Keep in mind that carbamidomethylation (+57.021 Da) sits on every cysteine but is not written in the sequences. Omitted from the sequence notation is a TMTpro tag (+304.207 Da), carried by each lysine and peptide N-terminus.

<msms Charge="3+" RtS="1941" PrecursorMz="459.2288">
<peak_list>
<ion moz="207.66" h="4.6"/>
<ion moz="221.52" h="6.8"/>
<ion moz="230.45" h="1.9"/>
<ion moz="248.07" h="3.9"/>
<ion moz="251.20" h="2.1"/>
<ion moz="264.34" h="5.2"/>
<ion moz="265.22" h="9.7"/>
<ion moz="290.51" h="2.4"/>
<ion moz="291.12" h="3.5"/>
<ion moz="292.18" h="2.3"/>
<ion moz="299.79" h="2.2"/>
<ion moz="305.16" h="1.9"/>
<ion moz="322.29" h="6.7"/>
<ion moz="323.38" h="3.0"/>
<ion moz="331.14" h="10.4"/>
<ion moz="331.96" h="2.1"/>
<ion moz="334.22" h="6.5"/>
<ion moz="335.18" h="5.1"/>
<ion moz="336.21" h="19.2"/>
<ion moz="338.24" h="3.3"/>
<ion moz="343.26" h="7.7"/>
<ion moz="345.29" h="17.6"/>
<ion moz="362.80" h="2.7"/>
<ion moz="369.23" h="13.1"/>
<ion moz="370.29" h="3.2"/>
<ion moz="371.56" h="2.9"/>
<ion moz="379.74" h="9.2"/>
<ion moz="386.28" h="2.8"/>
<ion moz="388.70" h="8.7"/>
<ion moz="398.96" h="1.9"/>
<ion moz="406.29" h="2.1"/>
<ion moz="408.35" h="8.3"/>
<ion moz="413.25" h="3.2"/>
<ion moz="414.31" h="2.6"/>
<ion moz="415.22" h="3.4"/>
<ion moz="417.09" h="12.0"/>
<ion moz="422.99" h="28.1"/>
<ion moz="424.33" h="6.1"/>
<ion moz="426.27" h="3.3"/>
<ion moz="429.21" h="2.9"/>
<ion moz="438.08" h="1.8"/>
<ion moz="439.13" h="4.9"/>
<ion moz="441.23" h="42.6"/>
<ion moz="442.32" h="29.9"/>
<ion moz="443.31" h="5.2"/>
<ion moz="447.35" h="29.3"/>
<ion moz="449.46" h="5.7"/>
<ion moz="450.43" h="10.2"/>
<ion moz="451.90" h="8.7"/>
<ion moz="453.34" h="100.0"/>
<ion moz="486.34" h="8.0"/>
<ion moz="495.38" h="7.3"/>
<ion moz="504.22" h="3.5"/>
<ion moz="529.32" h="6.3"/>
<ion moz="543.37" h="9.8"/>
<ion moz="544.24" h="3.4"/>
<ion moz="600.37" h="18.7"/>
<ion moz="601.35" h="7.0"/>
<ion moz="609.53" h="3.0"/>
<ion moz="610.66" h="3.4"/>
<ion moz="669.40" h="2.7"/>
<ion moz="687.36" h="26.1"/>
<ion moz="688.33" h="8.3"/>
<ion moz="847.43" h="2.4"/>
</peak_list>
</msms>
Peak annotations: 369.23: y3+ | 543.37: y5+ | 600.37: y6+ | 687.36: y7+ | 847.43: y8+ | 424.33: y8++ | 529.32: b2+ | 265.22: b2++ | 345.29: b3++ | 388.70: b4++ | 417.09: b5++ | 669.40: y7-H2O+ | 408.35: b5-H2O++ | 451.90: b6-H2O++ | 453.34: parent-H2O+++ | 370.29: y3+ iso1 | 544.24: y5+ iso1 | 688.33: y7+ iso1
Shortlist:
* HSCSGSSPPR (confidence 99%)
Modified residues: only the fixed ones
Elemental formula: C49[13C]7H91N17[15N]2O19S
Matched intensity: 45%
Cleavages seen: 5 of 9
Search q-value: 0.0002
Protein: Serine/arginine repetitive matrix protein 2 (SRRM2, Q9UQ35)
Species: Homo sapiens
Observed mass: 1374.665 Da
Residues whose order the peaks leave open: H1-S2, P8-R10

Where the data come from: Sample from Homo sapiens. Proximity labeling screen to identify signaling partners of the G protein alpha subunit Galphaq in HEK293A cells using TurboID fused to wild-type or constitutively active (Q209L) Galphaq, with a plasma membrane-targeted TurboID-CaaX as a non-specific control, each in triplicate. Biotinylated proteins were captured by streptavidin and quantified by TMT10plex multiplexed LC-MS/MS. The sample: strain: HEK293A; material: cells; extract: streptavidin pulldown of biotinylated proteins; multiplexed conditions: Galphaq(Q209L)-TurboID, Galphaq(wild type)-TurboID, TurboID-CaaX control. The enzyme used for digestion was trypsin. The instrument was Orbitrap Fusion, and the fragmentation method was CID. Low-resolution MS/MS; allow 0.5 m/z on fragment masses.